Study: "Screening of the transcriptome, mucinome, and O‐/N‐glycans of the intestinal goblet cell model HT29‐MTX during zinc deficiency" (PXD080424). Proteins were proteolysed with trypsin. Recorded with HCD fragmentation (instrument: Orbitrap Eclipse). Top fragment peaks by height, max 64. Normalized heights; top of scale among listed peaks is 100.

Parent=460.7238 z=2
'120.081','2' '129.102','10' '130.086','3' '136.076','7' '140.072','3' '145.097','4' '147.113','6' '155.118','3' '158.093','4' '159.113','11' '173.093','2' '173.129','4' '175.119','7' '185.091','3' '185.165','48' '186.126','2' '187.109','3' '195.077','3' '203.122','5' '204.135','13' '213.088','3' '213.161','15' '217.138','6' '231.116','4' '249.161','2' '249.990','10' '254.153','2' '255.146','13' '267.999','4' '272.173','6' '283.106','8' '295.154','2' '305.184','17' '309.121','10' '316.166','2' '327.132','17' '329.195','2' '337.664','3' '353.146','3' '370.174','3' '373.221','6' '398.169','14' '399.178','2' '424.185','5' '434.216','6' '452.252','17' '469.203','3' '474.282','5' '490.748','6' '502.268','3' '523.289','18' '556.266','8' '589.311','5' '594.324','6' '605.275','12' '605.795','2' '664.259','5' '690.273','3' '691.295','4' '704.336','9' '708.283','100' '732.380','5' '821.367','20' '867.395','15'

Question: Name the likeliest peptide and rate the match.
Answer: VLCCETPR [0.99]

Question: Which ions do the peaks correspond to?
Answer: 158.093 is y(1)-NH3+, 175.119 is y(1)+, 185.165 is a(2)+, 213.161 is b(2)+, 255.146 is y(2)-NH3+, 272.173 is y(2)+, 373.221 is y(3)+, 502.268 is y(4)+, 605.275 is y(5)+, 690.273 is y(6)-H2O+, 708.283 is y(6)+, 821.367 is y(7)+

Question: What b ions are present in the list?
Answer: b2.

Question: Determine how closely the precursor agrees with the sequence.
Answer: The expected m/z is 460.7201, making the error +8.1 ppm.

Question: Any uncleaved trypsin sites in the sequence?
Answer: None present.

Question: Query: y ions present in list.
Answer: y1, y2, y3, y4, y5, y6 and y7.